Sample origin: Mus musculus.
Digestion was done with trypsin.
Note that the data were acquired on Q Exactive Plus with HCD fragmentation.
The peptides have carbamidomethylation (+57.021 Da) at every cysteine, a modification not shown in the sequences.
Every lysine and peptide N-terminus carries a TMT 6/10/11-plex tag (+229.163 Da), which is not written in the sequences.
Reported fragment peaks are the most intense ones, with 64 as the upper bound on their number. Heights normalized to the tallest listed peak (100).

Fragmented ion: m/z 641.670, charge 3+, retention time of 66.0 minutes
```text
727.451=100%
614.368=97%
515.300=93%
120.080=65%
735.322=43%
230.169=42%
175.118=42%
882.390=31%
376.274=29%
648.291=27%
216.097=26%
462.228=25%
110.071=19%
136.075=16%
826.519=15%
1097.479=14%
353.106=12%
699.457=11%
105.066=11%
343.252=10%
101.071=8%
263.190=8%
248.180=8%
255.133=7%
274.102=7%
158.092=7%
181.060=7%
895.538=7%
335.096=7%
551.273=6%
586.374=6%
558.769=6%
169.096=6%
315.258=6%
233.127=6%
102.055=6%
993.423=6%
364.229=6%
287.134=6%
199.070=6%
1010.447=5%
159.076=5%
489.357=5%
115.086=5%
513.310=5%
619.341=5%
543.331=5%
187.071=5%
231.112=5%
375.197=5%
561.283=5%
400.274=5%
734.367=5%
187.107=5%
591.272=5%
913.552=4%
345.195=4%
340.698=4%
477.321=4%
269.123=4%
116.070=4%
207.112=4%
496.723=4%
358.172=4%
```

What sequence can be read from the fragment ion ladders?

Precursor at m/z 641.670 and 3+, hence neutral mass 1921.988 Da.

y series, reading in from the C-terminus, initial value water plus a proton (19.018):
y1 175.118: +156.100 = R
y3 375.197: +200.079 = maybe A + E; order not shown
y4 462.228: +87.031 = S
y5 591.272: +129.044 = E
y6 648.291: +57.019 = G
y7 735.322: +87.031 = S
y8 882.390: +147.068 = F
y9 1010.447: +128.057 = Q
y10 1097.479: +87.032 = S
Intact peptide (MH+) less the final y ion: 825.52 = a gap, not read here

b ladder, starting at 1.007 for a proton, read from the N-terminus:
b1 343.252: +342.245 = L/I with the terminal +229.16
b2 400.274: +57.022 = G
b3 515.300: +115.026 = D
b4 614.368: +99.068 = V
b5 727.451: +113.083 = L/I
b6 826.519: +99.068 = V
b7 913.552: +87.033 = S

These steps get as far as LGDVLVSQFSGES<gap 200.079>R, leaving the gaps open. L stands for leucine or isoleucine, which have the same mass.

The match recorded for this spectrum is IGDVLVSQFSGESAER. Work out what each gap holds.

Gap 200.079 -> AE (200.080)
Whole peptide: calculated 1921.995 Da, measured 1921.988.

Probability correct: 99%
Marked peaks: {"101.071": "imm. Q", "102.055": "imm. E", "120.080": "imm. F", "158.092": "y1-NH3", "159.076": "internal-SA", "169.096": "internal-VS-H2O", "175.118": "y1", "187.071": "internal-GE", "187.107": "internal-VS", "216.097": "internal-SQ", "230.169": "cleaved tag", "274.102": "internal-SGE", "287.134": "y2-NH3", "315.258": "a1", "343.252": "b1", "358.172": "y3-NH3", "375.197": "y3", "400.274": "b2", "462.228": "y4", "496.723": "y9-H2O++", "515.300": "b3", "586.374": "a4", "591.272": "y5", "614.368": "b4", "648.291": "y6", "699.457": "a5", "727.451": "b5", "735.322": "y7", "826.519": "b6", "882.390": "y8", "895.538": "b7-H2O", "913.552": "b7", "993.423": "y9-NH3", "1010.447": "y9", "1097.479": "y10"}